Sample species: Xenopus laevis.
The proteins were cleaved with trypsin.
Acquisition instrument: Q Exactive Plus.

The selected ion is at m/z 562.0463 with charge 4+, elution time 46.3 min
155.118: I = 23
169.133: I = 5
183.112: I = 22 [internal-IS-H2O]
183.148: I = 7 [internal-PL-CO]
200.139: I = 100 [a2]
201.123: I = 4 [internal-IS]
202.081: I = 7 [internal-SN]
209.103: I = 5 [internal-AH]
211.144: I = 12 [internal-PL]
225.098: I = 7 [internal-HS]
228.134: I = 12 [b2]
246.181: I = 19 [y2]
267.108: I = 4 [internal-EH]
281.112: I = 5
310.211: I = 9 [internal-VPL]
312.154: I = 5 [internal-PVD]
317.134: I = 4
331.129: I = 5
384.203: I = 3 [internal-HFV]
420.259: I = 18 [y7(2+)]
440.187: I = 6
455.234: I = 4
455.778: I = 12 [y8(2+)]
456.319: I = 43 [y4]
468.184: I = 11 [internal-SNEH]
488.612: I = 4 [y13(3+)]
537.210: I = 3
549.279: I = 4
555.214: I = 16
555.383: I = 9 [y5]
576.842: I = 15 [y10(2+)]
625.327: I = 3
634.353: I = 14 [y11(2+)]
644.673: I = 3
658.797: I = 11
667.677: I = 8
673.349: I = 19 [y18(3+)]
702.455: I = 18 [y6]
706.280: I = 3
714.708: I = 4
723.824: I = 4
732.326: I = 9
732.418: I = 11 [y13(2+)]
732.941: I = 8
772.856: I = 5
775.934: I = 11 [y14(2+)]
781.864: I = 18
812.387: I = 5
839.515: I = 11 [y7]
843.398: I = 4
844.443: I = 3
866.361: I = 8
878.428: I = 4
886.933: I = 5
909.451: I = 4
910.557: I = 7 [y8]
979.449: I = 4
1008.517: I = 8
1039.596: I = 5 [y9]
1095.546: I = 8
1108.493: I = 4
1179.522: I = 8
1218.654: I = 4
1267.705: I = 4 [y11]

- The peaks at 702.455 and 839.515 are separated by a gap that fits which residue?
  Subtraction gives 137.060, which matches the residue mass of histidine (H) (137.059).

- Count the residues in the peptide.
  Residue count: 20.

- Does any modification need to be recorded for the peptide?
  No, nothing to report.

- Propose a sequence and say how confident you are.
  NISNEHSPVDLEAHFVPLVK
P(correct): 0.99

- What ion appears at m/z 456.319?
  m/z 456.319 is assigned as y4, that is, the last 4 residues (PLVK), charge 1+.

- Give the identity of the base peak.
  m/z 200.139 corresponds to a2, i.e. the first 2 residues (NI), charge 1+, minus CO.

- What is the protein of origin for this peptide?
  Uncharacterized protein (XELAEV_18035488mg, A0A974CG04), residues 186 to 205 (other genes whose proteins hold it: 1).

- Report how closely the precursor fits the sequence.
  The calculated m/z comes out at 562.0457, for an error of +1.0 ppm.